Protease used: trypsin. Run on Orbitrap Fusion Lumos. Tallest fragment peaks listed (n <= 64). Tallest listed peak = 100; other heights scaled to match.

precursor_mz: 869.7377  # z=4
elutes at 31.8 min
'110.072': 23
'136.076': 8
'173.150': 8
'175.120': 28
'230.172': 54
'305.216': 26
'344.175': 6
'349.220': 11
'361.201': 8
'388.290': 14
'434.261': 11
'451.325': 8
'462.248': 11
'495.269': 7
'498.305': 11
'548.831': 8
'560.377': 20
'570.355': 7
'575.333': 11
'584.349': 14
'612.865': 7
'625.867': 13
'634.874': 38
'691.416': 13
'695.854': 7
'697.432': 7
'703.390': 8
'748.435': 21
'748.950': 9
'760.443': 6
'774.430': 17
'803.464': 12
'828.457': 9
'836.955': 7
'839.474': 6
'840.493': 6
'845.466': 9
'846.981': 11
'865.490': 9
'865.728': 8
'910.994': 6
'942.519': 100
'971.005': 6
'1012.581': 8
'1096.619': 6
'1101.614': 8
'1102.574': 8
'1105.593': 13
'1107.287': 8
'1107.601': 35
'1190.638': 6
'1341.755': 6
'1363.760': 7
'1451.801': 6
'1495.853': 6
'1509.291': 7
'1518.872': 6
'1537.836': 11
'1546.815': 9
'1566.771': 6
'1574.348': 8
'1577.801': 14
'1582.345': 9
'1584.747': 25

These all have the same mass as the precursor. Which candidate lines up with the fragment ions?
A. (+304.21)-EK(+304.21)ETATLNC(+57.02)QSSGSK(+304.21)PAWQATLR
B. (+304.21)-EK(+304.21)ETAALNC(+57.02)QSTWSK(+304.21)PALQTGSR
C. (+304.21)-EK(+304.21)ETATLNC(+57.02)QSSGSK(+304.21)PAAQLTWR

C

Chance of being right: 0.90
Ions assigned:
mz,ion
175.120,y1
305.216,cleaved tag
344.175,y2-NH3
361.201,y2
434.261,b1
462.248,y3
498.305,b3++
548.831,b4++
575.333,y4
584.349,b5++
625.867,b6-H2O++
634.874,b6++
691.416,b7++
703.390,y5
748.435,b8++
774.430,y6
803.464,y12++
828.457,b9++
845.466,y7
846.981,y13++
910.994,y14++
942.519,y8
971.005,b12-NH3++
1190.638,y19++
1495.853,b8
1518.872,y11